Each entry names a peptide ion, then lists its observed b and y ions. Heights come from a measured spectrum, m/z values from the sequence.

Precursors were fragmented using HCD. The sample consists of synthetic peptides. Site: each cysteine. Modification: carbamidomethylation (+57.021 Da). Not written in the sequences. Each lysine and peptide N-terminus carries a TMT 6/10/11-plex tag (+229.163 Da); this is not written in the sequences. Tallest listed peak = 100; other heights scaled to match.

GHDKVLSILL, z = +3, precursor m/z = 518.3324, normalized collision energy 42
132.102   16 <y1> / 212.629   11 <b2 2+> / 245.186   19 <y2> / 270.142   35 <b3 2+> / 287.192   6 <b1>
424.251   9 <b2> / 448.771   76 <b4 2+> / 498.306   79 <b5 2+> / 539.278   31 <b3> / 554.848   71 <b6 2+>
598.364   100 <b7 2+> / 654.906   11 <b8 2+> / 657.455   4 <y6>

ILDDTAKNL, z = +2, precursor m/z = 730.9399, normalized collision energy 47
132.102   2 <y1> / 343.254   100 <b1> / 456.338   26 <b2> / 571.365   65 <b3> / 603.403   18 <y3>
674.440   10 <y4> / 686.392   62 <b4> / 775.488   8 <y5> / 787.440   18 <b5> / 858.477   9 <b6>
890.514   5 <y6> / 1005.541   3 <y7> / 1118.625   4 <y8>

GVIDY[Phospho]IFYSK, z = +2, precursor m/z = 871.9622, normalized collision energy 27
287.192   20 <b1> / 376.276   40 <y1> / 386.260   72 <b2> / 463.308   61 <y2> / 499.344   46 <b3>
614.371   100 <b4> / 626.371   33 <y3> / 773.440   33 <y4> / 857.401   17 <b5> / 886.524   11 <y5>
970.485   19 <b6> / 1117.553   13 <b7> / 1129.553   39 <y6> / 1244.580   19 <y7> / 1280.617   13 <b8>
1357.664   19 <y8> / 1367.649   6 <b9> / 1456.733   3 <y9>

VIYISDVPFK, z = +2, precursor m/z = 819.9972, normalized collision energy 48
329.239   100 <b1> / 376.276   33 <y1> / 442.323   53 <b2> / 523.344   9 <y2> / 605.386   27 <b3>
620.397   33 <y3> / 718.470   5 <b4> / 719.465   8 <y4> / 805.502   2 <b5> / 920.529   12 <b6>
921.524   7 <y6>